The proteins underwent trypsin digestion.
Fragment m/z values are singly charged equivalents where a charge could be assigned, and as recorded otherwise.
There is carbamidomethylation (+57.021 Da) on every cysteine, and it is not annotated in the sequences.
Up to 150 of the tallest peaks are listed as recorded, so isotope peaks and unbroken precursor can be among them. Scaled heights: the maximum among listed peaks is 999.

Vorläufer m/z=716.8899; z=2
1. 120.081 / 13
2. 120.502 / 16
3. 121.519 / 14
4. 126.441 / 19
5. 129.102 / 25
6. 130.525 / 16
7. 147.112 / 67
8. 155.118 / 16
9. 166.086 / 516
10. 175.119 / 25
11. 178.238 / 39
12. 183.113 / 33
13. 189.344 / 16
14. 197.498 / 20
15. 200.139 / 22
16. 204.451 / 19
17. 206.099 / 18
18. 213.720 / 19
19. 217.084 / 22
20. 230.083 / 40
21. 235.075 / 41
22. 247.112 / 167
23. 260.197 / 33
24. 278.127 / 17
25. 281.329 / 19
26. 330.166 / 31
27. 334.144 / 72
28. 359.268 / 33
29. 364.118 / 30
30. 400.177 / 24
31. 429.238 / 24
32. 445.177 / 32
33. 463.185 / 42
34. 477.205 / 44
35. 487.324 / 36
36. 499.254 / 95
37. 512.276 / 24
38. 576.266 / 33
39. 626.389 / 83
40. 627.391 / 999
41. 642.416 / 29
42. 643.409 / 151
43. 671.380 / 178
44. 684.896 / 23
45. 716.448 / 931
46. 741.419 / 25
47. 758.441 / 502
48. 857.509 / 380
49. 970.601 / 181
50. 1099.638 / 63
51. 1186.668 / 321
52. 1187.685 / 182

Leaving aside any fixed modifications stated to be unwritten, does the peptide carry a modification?
Yes. Modification(s): oxidation on M2.

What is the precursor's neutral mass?
The neutral mass is 1431.765 Da, from (m/z − 1.00728) × 2.

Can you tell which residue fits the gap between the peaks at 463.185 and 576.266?
Subtraction gives 113.081, which matches the residue mass of leucine or isoleucine (L/I) (113.084).

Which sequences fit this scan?
VM[Oxidation]SELVDGVQVIK
ID confidence: 0.99
Not ruled out: none close

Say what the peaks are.
129.102 y1-H2O, 147.112 y1, 183.113 b2-CH4SO, 217.084 int SE, 235.075 int M[Oxidation]S, 247.112 b2, 260.197 y2, 330.166 int SEL, 334.144 b3, 359.268 y3, 364.118 int M[Oxidation]SE, 429.238 int SELV, 445.177 b4-H2O, 463.185 b4, 477.205 int M[Oxidation]SEL, 487.324 y4, 512.276 b5-CH4SO, 576.266 b5, 626.389 y6-NH3, 643.409 y6, 741.419 y7-NH3, 758.441 y7, 857.509 y8, 970.601 y9, 1099.638 y10, 1186.668 y11